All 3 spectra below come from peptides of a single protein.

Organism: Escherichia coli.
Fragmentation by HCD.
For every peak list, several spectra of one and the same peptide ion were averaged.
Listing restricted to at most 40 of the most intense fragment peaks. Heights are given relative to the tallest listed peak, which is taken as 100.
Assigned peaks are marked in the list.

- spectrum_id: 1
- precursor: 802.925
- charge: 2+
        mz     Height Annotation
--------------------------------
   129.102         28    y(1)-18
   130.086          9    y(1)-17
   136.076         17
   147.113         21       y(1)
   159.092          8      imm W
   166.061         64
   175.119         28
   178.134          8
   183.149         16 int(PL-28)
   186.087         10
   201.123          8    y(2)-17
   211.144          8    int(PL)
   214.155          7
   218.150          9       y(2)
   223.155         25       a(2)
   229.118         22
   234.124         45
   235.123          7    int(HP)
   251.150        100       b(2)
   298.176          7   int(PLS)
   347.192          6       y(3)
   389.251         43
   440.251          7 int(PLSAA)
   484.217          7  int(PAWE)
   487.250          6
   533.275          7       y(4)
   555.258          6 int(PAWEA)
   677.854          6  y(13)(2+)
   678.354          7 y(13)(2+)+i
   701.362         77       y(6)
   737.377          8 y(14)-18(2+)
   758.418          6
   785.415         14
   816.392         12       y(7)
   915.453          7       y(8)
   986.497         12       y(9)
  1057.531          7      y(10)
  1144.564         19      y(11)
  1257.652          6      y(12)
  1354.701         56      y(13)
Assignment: IHPLSAAVDPAWEAK
Conf.: 0.99

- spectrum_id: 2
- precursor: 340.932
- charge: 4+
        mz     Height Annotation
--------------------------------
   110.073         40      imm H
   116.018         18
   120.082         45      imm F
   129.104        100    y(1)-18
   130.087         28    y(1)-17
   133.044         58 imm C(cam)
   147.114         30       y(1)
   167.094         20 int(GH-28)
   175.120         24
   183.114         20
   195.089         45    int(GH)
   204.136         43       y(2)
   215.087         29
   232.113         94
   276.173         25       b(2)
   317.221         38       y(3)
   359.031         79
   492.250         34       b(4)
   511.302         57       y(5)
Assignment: KFSEVC[Carbamidomethyl]VGHLGK
Conf.: 0.99

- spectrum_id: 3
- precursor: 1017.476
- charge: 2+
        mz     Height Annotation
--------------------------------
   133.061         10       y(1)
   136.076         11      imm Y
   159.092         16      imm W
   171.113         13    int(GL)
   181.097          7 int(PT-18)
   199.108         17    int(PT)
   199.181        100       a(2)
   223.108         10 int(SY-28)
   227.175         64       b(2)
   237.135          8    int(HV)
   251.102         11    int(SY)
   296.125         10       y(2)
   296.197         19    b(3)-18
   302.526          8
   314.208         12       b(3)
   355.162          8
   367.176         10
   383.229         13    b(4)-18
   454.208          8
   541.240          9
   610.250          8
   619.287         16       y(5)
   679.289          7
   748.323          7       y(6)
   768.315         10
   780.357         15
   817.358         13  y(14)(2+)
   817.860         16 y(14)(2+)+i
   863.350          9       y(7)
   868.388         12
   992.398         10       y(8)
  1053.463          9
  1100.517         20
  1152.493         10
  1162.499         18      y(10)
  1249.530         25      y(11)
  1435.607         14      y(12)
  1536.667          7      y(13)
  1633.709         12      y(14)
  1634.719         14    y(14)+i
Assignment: IISSPTWSGLEDEHVSYN
Conf.: 0.99

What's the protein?
Respiratory nitrate reductase 1 alpha chain (narG, P09152).

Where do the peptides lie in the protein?
IHPLSAAVDPAWEAK (807-821), KFSEVCVGHLGK (833-844), IISSPTWSGLEDEHVSYN (1007-1024).

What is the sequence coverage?
Of the 1247 residues in the protein, the peptides cover 45, or 4%.